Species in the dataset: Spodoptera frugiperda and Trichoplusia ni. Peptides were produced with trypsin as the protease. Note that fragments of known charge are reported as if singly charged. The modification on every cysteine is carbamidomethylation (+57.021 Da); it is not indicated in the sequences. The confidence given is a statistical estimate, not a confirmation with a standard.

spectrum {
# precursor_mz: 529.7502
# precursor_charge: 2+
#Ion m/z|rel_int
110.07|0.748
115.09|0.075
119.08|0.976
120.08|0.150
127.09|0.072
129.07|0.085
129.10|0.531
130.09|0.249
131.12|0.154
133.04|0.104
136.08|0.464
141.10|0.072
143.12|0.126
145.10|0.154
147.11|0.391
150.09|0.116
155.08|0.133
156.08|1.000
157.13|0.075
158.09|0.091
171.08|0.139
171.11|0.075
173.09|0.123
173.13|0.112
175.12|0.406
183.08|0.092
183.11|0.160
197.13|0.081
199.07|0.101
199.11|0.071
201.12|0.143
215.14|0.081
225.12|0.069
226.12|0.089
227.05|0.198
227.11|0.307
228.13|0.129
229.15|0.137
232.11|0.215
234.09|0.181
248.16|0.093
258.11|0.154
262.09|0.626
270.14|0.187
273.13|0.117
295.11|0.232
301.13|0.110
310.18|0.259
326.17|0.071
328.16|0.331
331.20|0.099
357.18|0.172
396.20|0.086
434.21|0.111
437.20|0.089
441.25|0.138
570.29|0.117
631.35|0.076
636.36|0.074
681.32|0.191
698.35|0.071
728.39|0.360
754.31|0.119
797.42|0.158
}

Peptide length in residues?
Its length is 9 residues.

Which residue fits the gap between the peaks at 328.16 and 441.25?
The gap is 113.09, which matches leucine or isoleucine (L/I), residue mass 113.08.

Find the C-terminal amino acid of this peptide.
Histidine, written H.

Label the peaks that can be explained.
mz,ion
110.07,imm(H)
133.04,imm(C(cam))
156.08,y1
227.11,y2
234.09,a2
262.09,b2
328.16,y3
357.18,internal VQE
441.25,y4
570.29,y5
681.32,y6-17
698.35,y6
797.42,y7

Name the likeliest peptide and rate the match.
TCVQEITAH (high)

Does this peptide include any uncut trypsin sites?
No site was missed.